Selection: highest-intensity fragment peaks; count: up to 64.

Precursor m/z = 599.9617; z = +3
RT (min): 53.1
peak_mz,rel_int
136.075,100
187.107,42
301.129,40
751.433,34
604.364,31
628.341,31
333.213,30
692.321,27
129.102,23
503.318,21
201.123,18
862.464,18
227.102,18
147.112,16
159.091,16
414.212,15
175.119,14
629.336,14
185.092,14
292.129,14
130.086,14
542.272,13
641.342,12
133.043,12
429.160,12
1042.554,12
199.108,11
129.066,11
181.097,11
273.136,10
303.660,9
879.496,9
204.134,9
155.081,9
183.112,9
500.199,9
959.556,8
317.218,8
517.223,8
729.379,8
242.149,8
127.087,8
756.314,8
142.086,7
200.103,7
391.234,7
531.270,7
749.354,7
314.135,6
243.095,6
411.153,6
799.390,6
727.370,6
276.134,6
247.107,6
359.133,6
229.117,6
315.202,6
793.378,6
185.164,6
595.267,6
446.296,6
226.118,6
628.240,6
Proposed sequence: AGPESDAQYQFTGIK(+58.01)K [likely, 75%] / something else [unlikely, 25%]
Measured neutral mass: 1796.863 Da
Marked peaks: 136.08 imm. Y, 751.43 y_6, 604.36 y_5, 333.21 y_2, 129.10 y_1-H2O, 503.32 y_4, 862.46 y_7-NH3, 147.11 y_1, 130.09 y_1-NH3, 429.16 PESD internal, 1042.55 y_8, 129.07 b_2, 879.50 y_7, 500.20 PESDA internal, 756.31 b_8, 314.14 PES internal, 315.20 y_2-H2O, 446.30 y_3, 226.12 b_3

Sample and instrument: Species in the dataset: Caenorhabditis elegans and Homo sapiens. The peptides come from proteins digested with trypsin. These are HCD spectra acquired on Q Exactive HF.